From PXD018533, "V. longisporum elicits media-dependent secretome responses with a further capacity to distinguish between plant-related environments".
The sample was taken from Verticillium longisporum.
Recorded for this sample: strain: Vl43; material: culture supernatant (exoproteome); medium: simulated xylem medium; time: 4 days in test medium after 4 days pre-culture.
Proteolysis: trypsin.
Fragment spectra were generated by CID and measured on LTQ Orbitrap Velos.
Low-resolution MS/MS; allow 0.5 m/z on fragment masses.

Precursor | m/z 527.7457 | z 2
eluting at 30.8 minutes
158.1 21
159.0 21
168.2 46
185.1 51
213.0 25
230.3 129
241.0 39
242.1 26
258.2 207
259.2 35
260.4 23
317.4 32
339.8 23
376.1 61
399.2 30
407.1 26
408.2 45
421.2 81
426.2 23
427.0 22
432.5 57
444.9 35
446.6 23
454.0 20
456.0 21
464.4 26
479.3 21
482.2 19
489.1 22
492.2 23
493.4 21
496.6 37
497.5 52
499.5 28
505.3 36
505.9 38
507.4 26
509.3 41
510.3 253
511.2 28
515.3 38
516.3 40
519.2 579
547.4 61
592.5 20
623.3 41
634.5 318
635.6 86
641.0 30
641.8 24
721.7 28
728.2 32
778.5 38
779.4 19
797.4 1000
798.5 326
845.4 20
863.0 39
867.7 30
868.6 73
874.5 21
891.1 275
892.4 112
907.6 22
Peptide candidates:
* WAYSDDGIK, probability 99%
Modified residues: none | Elemental formula: C48H67N11O16 | Bond coverage: 6 of 8 | Measured neutral mass: 1053.477 Da
What each peak is:
y3 317.4
y5 547.4
y6 634.5
y7 797.4
y8 868.6
b2 258.2
b3 421.2
b5 623.3
a2 230.3
y6 M+1 635.6
y7 M+1 798.5